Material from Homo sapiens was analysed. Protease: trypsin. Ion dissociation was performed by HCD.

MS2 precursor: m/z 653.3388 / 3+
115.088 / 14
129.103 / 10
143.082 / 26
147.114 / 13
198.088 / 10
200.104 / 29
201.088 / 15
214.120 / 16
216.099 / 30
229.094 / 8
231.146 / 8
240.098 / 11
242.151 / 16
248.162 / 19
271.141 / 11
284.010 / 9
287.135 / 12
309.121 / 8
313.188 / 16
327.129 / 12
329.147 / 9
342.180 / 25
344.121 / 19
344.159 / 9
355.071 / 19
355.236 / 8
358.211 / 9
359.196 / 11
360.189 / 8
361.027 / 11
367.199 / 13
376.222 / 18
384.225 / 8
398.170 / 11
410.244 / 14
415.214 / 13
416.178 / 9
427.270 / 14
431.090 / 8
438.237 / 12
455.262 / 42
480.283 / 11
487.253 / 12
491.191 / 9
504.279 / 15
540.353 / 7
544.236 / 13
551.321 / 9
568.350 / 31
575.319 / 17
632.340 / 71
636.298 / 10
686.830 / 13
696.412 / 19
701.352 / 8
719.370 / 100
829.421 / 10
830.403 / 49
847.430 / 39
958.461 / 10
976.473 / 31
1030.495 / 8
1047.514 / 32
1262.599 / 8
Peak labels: [(147.114, "y1 +K"), (248.162, "y2 +T"), (376.222, "y3 +Q"), (504.279, "y4 +Q"), (575.319, "y5 +A"), (632.340, "y6 +G"), (719.370, "y7 +S"), (360.189, "y7^2+"), (847.430, "y8 +Q"), (976.473, "y9 +Q[Deamidated]"), (1047.514, "y10 +A"), (1262.599, "y12 +SQ"), (143.082, "b2 +AA"), (214.120, "b3 +A"), (342.180, "b4 +Q"), (455.262, "b5 +L"), (568.350, "b6 +L"), (696.412, "b7 +Q"), (129.103, "y1-H2O"), (358.211, "y3-H2O"), (359.196, "y3-NH3"), (487.253, "y4-NH3"), (829.421, "y8-H2O"), (830.403, "y8-NH3"), (415.214, "y8-H2O^2+"), (958.461, "y9-H2O"), (1030.495, "y10-NH3"), (686.830, "y13-H2O^2+"), (438.237, "b5-NH3"), (551.321, "b6-NH3"), (115.088, "a2"), (427.270, "a5"), (540.353, "a6"), (198.088, "QS-H2O internal"), (200.104, "AQ internal"), (201.088, "AQ[Deamidated] internal"), (216.099, "QS internal"), (242.151, "QL internal"), (271.141, "AAQ internal"), (287.135, "SQA internal"), (313.188, "AQL internal"), (329.147, "QAQ[Deamidated] internal"), (344.159, "QSQ internal"), (355.236, "QLL internal"), (384.225, "AAQL internal"), (416.178, "SQAQ[Deamidated] internal")]
Top hit: AAAQLLQSQAQ[Deamidated]QSGAQQTK (0.98)
Calculated monoisotopic mass: 1956.9865 Da | Intensity explained: 82% | Protein: Septin-11 (SEPTIN11, Q9NVA2) | Location: 400-418 | Observed mass: 1956.995 Da | Stretches of unproven order: S8-Q9